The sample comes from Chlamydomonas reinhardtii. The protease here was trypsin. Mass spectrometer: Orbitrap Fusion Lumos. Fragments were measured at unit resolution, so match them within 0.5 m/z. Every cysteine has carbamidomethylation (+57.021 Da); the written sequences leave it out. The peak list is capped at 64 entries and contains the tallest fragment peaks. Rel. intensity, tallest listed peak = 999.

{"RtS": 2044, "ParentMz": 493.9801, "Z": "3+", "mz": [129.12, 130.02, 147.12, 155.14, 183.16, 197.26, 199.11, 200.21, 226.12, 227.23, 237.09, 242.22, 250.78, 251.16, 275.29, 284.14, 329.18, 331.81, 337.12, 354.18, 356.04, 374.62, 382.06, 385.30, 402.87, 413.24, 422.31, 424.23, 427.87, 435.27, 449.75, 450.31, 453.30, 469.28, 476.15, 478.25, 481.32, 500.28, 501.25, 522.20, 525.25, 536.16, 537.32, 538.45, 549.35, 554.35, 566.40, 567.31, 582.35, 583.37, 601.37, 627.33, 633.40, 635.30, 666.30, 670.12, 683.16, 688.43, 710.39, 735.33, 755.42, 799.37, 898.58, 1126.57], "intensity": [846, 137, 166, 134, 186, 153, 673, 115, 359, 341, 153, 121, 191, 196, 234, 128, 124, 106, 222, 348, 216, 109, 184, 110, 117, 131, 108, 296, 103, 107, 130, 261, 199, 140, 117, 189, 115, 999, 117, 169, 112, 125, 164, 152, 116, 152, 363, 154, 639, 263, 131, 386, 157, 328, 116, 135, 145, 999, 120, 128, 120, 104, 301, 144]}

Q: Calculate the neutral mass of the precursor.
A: The expression (m/z − 1.00728) × 3 evaluates to 1478.918 Da.

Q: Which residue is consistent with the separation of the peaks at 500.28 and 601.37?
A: A difference of 101.09 is observed; it matches threonine (T), residue mass 101.05.

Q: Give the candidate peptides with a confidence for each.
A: IIKLNPLSTPQKK
ID confidence: 99%

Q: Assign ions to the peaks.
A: {"129.12": "y1-H2O", "147.12": "y1", "199.11": "a2", "250.78": "y4^2+", "275.29": "y2", "385.30": "y3-H2O", "449.75": "y8^2+", "500.28": "y4", "501.25": "y4 M+1", "582.35": "b5", "601.37": "y5", "627.33": "y11^2+", "688.43": "y6", "898.58": "y8"}

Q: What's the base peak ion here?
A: The ion observed at m/z 500.28 is y4. It represents the last 4 residues (PQKK), charge 1+.

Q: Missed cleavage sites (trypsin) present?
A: Yes: after K3 and K12 (2 in all).

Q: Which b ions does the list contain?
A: b5.

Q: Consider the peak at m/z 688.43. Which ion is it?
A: m/z 688.43 is identified as y6, representing the last 6 residues (STPQKK), charge 1+.